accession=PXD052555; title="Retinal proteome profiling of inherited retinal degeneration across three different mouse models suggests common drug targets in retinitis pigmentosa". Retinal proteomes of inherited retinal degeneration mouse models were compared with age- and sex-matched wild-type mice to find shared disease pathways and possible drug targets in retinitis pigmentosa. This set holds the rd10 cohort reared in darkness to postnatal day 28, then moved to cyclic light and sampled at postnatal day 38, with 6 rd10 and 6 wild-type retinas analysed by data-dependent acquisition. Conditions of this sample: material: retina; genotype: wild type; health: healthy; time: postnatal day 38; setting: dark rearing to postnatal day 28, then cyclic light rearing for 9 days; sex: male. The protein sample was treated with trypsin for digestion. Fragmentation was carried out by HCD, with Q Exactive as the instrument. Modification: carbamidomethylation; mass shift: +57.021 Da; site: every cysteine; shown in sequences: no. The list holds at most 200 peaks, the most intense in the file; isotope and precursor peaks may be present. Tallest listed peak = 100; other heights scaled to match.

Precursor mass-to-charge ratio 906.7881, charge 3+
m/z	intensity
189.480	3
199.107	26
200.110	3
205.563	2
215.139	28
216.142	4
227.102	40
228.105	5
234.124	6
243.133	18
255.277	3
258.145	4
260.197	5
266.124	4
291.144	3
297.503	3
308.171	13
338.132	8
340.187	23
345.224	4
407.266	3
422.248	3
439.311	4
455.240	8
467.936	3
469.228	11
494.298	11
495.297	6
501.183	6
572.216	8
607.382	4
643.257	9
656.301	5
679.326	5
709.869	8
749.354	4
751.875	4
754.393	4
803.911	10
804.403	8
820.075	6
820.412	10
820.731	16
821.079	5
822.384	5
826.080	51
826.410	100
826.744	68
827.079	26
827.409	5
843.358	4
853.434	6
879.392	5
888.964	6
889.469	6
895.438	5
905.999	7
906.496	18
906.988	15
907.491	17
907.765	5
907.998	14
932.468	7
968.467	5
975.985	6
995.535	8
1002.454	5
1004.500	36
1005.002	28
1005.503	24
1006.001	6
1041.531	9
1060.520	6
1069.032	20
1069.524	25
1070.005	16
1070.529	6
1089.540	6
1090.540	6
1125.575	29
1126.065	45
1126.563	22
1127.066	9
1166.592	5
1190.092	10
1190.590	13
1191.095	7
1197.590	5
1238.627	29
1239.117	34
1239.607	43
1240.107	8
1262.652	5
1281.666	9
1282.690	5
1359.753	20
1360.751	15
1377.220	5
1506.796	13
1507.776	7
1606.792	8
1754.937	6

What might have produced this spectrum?
1. IEPELEGSSAVTSHDSSTNGLISFIK	secure

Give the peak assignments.
260.20 y2
407.27 y3
494.30 y4
607.38 y5
1281.67 y12
709.87 y13(2+)
1606.79 y15
803.91 y15(2+)
853.43 y16(2+)
888.96 y17(2+)
932.47 y18(2+)
975.99 y19(2+)
1004.50 y20(2+)
1069.03 y21(2+)
1125.58 y22(2+)
1190.09 y23(2+)
1238.63 y24(2+)
826.08 y24(3+)
243.13 b2
340.19 b3
469.23 b4
1060.52 y21-NH3(2+)
215.14 a2
258.15 internal SAV
216.14 a2+i
495.30 y4+i
826.41 y24(3+)+i
826.74 y24(3+)+2i
827.08 y24(3+)+3i
889.47 y17(2+)+i
1005.00 y20(2+)+i
1005.50 y20(2+)+2i
1006.00 y20(2+)+3i
1190.59 y23(2+)+i
1191.10 y23(2+)+2i